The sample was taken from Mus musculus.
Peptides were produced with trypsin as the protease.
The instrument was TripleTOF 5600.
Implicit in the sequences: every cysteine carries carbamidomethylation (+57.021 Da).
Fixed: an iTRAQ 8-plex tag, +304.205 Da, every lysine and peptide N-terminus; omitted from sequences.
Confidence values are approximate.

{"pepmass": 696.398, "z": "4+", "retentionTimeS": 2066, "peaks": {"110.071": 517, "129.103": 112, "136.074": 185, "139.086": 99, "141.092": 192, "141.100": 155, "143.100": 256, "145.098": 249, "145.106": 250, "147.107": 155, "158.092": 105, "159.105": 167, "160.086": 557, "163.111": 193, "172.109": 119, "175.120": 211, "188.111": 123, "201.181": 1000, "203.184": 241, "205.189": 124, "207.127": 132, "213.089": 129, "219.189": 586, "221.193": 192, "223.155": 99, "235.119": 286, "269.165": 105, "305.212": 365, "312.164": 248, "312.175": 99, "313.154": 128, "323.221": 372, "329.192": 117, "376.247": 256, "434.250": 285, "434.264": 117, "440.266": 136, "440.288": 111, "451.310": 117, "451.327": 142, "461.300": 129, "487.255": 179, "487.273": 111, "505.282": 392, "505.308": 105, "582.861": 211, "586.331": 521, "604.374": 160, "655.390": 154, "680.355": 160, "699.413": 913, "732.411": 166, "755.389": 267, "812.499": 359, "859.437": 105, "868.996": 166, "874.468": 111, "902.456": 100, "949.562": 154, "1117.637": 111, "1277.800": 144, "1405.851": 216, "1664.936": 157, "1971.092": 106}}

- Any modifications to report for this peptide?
  No, there is none to report.

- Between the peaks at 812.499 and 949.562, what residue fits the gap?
  The separation is 137.063, consistent with histidine (H) at residue mass 137.059.

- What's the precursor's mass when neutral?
  Result 2781.563 Da; calc: (m/z − 1.00728) × 4.

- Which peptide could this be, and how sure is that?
  AEVQKLQMEAPHIIVGTPGR
Match confidence: 99%

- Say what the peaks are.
  175.120  y1 +R
329.192  y3 +PG
487.255  y5 +GT
586.331  y6 +V
699.413  y7 +I
812.499  y8 +I
949.562  y9 +H
1117.637  y11 +AP
376.247  b1 +A
505.282  b2 +E
732.411  b4 +VQ
582.861  b5²⁺ +K
1277.800  b6 +L
1405.851  b7 +Q
868.996  b10²⁺ +MEA
1971.092  b12 +PH
158.092  y1-NH3
312.164  y3-NH3
680.355  y13-H2O²⁺
487.273  b2-H2O
110.071  immonium H
305.212  whole tag

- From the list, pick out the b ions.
  b1, b2, b4, b5, b6, b7, b10 and b12.

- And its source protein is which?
  Eukaryotic initiation factor 4A-I (Eif4a1, P60843), residues 142 to 161.

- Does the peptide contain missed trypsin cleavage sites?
  1 skipped, after K5.

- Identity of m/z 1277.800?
  Ion: b6. m/z: 1277.800. Corresponds to the first 6 residues (AEVQKL), charge 1+.